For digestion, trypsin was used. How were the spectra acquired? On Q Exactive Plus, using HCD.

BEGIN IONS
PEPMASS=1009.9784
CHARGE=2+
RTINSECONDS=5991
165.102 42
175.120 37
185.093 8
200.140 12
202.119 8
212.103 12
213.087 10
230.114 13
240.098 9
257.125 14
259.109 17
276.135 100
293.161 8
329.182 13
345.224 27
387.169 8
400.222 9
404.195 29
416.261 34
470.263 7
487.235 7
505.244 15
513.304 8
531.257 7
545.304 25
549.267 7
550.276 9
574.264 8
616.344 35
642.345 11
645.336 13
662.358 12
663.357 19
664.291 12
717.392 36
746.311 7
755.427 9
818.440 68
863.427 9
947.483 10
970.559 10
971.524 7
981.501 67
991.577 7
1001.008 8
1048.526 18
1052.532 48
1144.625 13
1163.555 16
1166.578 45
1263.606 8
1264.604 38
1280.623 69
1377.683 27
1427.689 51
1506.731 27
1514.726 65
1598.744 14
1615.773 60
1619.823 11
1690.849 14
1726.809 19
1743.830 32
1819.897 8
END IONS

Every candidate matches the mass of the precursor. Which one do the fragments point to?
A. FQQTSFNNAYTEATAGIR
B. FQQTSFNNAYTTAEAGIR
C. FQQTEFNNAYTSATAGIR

Which one? B, FQQTSFNNAYTTAEAGIR.

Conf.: 90%
Matched peaks: [(175.120, "y_1"), (202.119, "int QT-CO"), (212.103, "int QT-H2O"), (230.114, "int QT"), (257.125, "int QQ"), (259.109, "b_2-NH3"), (276.135, "b_2"), (345.224, "y_3"), (387.169, "b_3-NH3"), (404.195, "b_3"), (416.261, "y_4"), (487.235, "b_4-H2O"), (505.244, "b_4"), (545.304, "y_5"), (574.264, "b_5-H2O"), (616.344, "y_6"), (717.392, "y_7"), (818.440, "y_8"), (863.427, "y_16-H2O++"), (981.501, "y_9"), (1052.532, "y_10"), (1166.578, "y_11"), (1263.606, "y_12-NH3"), (1280.623, "y_12"), (1427.689, "y_13"), (1514.726, "y_14"), (1598.744, "y_15-NH3"), (1615.773, "y_15"), (1726.809, "y_16-NH3"), (1743.830, "y_16")]